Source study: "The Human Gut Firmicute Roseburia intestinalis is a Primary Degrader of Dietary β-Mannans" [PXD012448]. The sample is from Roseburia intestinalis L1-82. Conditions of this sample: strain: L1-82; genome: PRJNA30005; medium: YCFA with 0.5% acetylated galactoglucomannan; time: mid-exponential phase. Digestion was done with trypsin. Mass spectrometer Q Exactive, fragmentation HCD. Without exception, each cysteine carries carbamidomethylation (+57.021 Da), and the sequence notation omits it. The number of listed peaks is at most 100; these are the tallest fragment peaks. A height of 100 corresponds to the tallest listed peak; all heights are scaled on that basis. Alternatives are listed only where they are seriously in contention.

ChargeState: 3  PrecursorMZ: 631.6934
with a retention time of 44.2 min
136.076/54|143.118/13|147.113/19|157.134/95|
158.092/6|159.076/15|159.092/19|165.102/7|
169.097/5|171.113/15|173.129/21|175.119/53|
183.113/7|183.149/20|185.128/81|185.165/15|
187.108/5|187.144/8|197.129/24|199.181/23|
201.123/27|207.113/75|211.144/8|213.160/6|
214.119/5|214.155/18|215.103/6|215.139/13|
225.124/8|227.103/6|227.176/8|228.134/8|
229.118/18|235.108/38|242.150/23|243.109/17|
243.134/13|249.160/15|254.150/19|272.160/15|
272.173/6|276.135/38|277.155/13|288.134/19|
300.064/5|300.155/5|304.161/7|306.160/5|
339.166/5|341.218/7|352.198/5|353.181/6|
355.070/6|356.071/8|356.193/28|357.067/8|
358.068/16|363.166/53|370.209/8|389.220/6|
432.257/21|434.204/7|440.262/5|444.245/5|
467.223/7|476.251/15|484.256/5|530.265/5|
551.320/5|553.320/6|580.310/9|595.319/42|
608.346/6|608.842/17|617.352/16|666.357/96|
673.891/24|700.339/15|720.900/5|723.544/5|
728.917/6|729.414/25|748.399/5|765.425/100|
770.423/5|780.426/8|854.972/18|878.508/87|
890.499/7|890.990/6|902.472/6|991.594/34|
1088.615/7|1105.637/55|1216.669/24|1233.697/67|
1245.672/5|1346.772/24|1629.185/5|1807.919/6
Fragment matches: 175.119 is y1 +R, 304.161 is y2 +E, 432.257 is y3 +K, 595.319 is y4 +Y, 666.357 is y5 +A, 765.425 is y6 +V, 878.508 is y7 +L, 991.594 is y8 +L, 1105.637 is y9 +N, 553.320 is y9^2+, 1233.697 is y10 +Q, 617.352 is y10^2+, 1346.772 is y11 +I, 673.891 is y11^2+, 854.972 is y14^2+ +SFQ, 890.499 is y15^2+ +A, 185.128 is b2 +IA, 272.160 is b3 +S, 902.472 is b8, 158.092 is y1-17, 748.399 is y6-17, 1088.615 is y9-17, 1216.669 is y10-17, 608.346 is y10-18^2+, 608.842 is y10-17^2+, 728.917 is y12-18^2+, 729.414 is y12-17^2+, 254.150 is b3-18, 530.265 is b5-17, 770.423 is b7-18, 157.134 is a2, 143.118 is int. VA-28, 159.076 is int. AS, 171.113 is int. VA, 185.165 is int. LV-28, 199.181 is int. LL-28, 207.113 is int. SF-28, 213.160 is int. LV, 214.155 is int. QI-28, 227.176 is int. LL, 228.134 is int. NL, 235.108 is int. SF, 242.150 is int. QI, 243.109 is int. QN, 276.135 is int. FQ, 341.218 is int. NLL, 356.193 is int. IQN, 363.166 is int. SFQ, 370.209 is int. QIQ, 389.220 is int. FQI, 434.204 is int. ASFQ, 476.251 is int. SFQI, 136.076 is immonium Y
Suggested sequence: IASFQIQNLLVAYKER
Certainty: near certain, 99%
Other candidates: none in contention
Chemical formula: C87H141N23O24 | Monoisotopic mass: 1892.0520 Da | Matched intensity: 76% | Bonds covered: 14 of 15 | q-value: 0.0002 | From protein: Carbohydrate diacid regulator (cdaR_1, C7G5A5) | Location: 92-107 | Precursor neutral mass: 1892.058 Da | Residues the ladder does not order: F4-Q5